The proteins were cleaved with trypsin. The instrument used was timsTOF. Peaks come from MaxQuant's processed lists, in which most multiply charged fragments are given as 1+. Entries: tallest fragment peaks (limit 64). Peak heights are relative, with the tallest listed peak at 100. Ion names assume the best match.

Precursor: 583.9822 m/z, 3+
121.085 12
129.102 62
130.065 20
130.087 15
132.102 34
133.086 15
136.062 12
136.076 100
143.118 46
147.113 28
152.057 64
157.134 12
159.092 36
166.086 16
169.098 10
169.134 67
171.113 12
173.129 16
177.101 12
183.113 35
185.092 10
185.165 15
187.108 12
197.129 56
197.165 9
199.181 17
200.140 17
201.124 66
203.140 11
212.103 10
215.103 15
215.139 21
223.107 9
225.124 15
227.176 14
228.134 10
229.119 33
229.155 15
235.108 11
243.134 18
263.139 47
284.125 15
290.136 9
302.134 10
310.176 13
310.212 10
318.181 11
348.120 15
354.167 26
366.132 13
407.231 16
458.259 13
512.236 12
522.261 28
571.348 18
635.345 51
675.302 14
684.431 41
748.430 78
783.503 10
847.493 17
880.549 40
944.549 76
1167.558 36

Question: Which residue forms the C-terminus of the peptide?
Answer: K, that is, lysine.

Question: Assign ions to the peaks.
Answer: {"147.113": "y1 +K", "407.231": "y3 +M[+15.9949]I", "522.261": "y4 +D", "635.345": "y5 +L", "748.430": "y6 +I", "847.493": "y7 +V", "944.549": "y8 +P", "229.119": "b2 +EV", "129.102": "y1-H2O", "130.087": "y1-NH3", "458.259": "y4-CH4SO", "571.348": "y5-CH4SO", "684.431": "y6-CH4SO", "783.503": "y7-CH4SO", "880.549": "y8-CH4SO", "310.176": "b3-H2O", "512.236": "b5-H2O", "675.302": "b6-H2O", "201.124": "a2", "284.125": "internal-VDS-H2O", "302.134": "internal-VDS", "310.212": "internal-LPV", "348.120": "internal-DSY-H2O", "366.132": "internal-DSY", "136.076": "imm Y"}

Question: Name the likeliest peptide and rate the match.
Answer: EVVDSYLPVILDM[+15.9949]IK (firm, 99%)

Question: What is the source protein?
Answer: Prosaposin (Psap, Q61207), residues 108 to 122.